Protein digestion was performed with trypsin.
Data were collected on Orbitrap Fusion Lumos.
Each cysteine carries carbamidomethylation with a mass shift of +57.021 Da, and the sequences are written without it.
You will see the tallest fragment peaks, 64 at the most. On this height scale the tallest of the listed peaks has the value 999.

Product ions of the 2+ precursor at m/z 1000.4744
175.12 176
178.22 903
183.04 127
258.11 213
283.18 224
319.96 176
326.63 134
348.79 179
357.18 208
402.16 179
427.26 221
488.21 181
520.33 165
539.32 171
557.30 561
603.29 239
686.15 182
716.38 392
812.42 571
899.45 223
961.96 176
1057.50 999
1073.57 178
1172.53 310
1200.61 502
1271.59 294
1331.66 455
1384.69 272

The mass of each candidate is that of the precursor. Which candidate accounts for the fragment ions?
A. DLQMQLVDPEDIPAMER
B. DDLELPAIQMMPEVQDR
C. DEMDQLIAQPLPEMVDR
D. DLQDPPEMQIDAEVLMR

Answer: A (DLQMQLVDPEDIPAMER). Matched fragment ions of the b and y series: 9 for A, 1 for B, 1 for C and 3 for D.

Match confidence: very high, 99%
Annotation:
175.12 → y1
603.29 → y5
716.38 → y6
1057.50 → y9
1172.53 → y10
1271.59 → y11
1384.69 → y12
357.18 → b3
488.21 → b4
Probable second peptide in the scan: LAIQEIMSLTSPSAPPTSR (2+), giving y5 557.30, y8 812.42, y9 899.45, y13 1331.66